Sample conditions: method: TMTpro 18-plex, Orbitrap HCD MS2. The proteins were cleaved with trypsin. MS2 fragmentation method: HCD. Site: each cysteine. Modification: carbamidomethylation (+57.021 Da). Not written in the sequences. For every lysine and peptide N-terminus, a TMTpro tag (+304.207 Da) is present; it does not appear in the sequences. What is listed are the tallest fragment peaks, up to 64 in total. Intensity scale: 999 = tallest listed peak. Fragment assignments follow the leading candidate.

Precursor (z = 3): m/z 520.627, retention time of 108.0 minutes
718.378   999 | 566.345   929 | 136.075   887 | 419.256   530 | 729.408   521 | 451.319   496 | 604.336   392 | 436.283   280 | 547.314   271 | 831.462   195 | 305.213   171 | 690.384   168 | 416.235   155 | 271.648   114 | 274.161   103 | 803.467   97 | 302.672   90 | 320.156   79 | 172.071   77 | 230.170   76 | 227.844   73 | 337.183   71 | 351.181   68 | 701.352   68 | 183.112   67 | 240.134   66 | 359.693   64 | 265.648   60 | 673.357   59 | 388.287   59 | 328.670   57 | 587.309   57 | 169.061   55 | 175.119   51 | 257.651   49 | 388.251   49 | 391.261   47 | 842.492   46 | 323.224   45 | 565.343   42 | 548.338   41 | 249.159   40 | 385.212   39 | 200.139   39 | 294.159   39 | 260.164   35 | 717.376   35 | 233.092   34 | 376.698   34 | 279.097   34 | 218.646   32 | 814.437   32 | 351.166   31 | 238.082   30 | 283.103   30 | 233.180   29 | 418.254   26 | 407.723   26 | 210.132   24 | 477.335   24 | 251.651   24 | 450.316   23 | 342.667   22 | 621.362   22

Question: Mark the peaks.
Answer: 451.319 y1 | 566.345 y2 | 729.408 y3 | 842.492 y4 | 419.256 b1 | 547.314 b2 | 604.336 b3 | 718.378 b4 | 831.462 b5 | 548.338 y2-18 | 587.309 b3-17 | 701.352 b4-17 | 814.437 b5-17 | 391.261 a1 | 690.384 a4 | 803.467 a5 | 172.071 GN internal | 279.097 YD internal | 136.075 Imm-Y | 305.213 cleaved tag

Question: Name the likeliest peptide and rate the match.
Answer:
1) NQGNLYDK - confident

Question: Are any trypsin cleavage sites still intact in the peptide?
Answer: Zero.

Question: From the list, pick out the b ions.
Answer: b1, b2, b3, b4 and b5.

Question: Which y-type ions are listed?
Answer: y1, y2, y3 and y4.

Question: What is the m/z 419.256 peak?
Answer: It is b1 at m/z 419.256: the first residue (N), charge 1+.